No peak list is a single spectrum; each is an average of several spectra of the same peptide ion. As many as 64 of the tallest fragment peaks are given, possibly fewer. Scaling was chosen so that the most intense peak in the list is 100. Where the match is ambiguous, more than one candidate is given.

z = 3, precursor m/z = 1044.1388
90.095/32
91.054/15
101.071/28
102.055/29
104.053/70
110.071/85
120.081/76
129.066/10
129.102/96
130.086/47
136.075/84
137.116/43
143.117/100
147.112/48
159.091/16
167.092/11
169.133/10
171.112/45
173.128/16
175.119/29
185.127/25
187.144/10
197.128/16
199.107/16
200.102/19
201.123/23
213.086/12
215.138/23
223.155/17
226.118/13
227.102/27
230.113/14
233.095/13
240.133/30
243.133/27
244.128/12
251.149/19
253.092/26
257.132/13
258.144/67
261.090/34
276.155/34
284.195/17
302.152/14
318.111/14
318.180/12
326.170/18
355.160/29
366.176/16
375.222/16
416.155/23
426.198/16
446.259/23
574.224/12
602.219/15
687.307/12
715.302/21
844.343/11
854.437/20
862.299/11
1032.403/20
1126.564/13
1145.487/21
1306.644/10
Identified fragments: y1 147.112 | y2 276.155 | y3 375.222 | y4 446.259 | b2 171.112 | b3 302.152 | b9 1032.403 | b10 1145.487 | y1-18 129.102 | y1-17 130.086 | y2-18 258.144 | a2 143.117 | int. PE-28 199.107 | int. QA 200.102 | int. IE-28 215.138 | int. HL-28 223.155 | int. S[+43.0058]I-18 226.118 | int. PE 227.102 | int. ME-28 233.095 | int. IE 243.133 | int. S[+43.0058]I 244.128 | int. HL 251.149 | int. DH 253.092 | int. ME 261.090 | int. MEG 318.111 | int. PEQ 355.160 | int. DHL 366.176 | int. YDH 416.155 | int. PEQA 426.198 | Imm-Q 101.071 | Imm-E 102.055 | Imm-M 104.053 | Imm-H 110.071 | Imm-F 120.081 | Imm-Y 136.075
Peptide call: GIMEGEYDHLPEQAFYM[+15.9949]VGS[+43.0058]IEEAVEK
Probability correct: 90%
Molecular formula: C137H204N32O48S2; Theoretical neutral mass: 3129.3947 Da; Intensity explained: 71%; Protein: ATP synthase subunit beta (atpD, P0ABB4); Protein's organism: Escherichia coli; Order not shown by the fragments: G1-I2, E4-H9, P11-E23

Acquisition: Species: Escherichia coli. Fragmentation mode: HCD.